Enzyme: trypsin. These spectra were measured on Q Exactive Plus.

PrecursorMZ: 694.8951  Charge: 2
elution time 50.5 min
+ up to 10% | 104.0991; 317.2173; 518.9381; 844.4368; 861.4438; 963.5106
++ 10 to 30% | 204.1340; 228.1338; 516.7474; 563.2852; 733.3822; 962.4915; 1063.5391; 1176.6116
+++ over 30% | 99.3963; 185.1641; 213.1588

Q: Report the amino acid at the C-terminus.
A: It is lysine (K).

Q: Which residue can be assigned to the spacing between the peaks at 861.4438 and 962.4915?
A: The step is 101.0477; threonine (T) has residue mass 101.0477 and matches it.

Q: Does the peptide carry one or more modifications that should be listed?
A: Nope.

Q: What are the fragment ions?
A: y2 204.1340; y3 317.2173; y5 563.2852; y7 733.3822; y8 861.4438; y9 962.4915; y10 1063.5391; y11 1176.6116; b2 213.1588; a2 185.1641

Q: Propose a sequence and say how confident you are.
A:
  VLLTTQGIDMIGK, 99%

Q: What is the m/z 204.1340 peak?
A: m/z 204.1340 is assigned as y2, that is, the last 2 residues (GK), charge 1+.

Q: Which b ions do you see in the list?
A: b2.

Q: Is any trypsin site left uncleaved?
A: No site was missed.